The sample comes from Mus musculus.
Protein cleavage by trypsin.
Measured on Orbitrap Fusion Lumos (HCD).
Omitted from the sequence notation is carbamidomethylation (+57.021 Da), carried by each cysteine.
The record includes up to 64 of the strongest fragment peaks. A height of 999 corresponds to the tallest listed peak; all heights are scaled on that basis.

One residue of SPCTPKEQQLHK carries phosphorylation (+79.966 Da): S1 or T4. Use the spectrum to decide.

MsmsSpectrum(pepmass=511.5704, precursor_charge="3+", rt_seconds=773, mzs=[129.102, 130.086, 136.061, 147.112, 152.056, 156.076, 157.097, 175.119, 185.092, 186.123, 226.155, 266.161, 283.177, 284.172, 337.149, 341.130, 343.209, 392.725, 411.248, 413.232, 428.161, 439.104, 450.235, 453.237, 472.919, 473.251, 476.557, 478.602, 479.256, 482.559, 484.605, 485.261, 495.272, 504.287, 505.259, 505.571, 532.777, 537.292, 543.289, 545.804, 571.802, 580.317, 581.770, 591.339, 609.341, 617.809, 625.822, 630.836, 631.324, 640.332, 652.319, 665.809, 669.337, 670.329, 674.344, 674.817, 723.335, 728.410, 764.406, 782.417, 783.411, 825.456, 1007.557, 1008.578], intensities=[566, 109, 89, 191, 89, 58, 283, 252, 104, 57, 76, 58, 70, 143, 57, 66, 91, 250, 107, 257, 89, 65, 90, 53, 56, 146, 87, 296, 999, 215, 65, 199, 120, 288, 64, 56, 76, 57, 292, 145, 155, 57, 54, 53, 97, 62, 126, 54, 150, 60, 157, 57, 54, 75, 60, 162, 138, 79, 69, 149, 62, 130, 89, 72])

T4 fits b(2) at 185.092, y(10)^2 at 674.817 and y(11)^2 at 723.335; the alternative, S1, fails to. The residue carrying it is T4: SPCT(+79.97)PKEQQLHK.

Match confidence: 99%
Matched peaks: 129.102 y(1)-H2O; 504.287 y(8)^2; 157.097 a(2); 482.559 y(11)^3; 147.112 y(1); 674.817 y(10)^2; 782.417 y(6); 545.804 y(9)-H3PO4^2; 284.172 y(2); 723.335 y(11)^2; 625.822 y(10)-H3PO4^2; 495.272 y(8)-H2O^2; 130.086 y(1)-NH3; 185.092 b(2); 428.161 b(4)-H3PO4; 1007.557 y(8); 764.406 y(6)-H2O; 439.104 int(PCT(+79.97)); 674.344 y(11)-H3PO4^2; 266.161 y(2)-H2O; 665.809 y(10)-H2O^2; 505.571 parent-H2O^3